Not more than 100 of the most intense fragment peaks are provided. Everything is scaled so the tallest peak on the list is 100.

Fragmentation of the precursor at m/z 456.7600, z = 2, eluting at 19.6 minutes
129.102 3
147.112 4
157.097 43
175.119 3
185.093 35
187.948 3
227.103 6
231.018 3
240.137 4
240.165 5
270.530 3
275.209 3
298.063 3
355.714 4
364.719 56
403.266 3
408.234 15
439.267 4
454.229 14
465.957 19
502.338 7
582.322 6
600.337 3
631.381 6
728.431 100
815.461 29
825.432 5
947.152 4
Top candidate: PSPEVQKK, very high, 99%
Modified residues: none
Theoretical neutral mass: 911.5076 Da
Error: -2.4 ppm
Explained intensity: 85%
Cleavages seen: 7 of 7
Source protein: Mitotic checkpoint protein BUB3 (BUB3, O43684)
Taxon: Homo sapiens
Neutral mass: 911.505 Da
Residues whose order the peaks leave open: none
Annotated peaks: 129.102 [y1-H2O], 147.112 [y1], 157.097 [a2], 185.093 [b2], 227.103 [int(PE)], 275.209 [y2], 355.714 [y6-H2O^2], 364.719 [y6^2], 403.266 [y3], 408.234 [y7^2], 454.229 [int(PEVQ)], 502.338 [y4], 582.322 [int(PEVQK)], 631.381 [y5], 728.431 [y6], 815.461 [y7]

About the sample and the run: This one is from Homo sapiens. MS/MS fragmentation: HCD.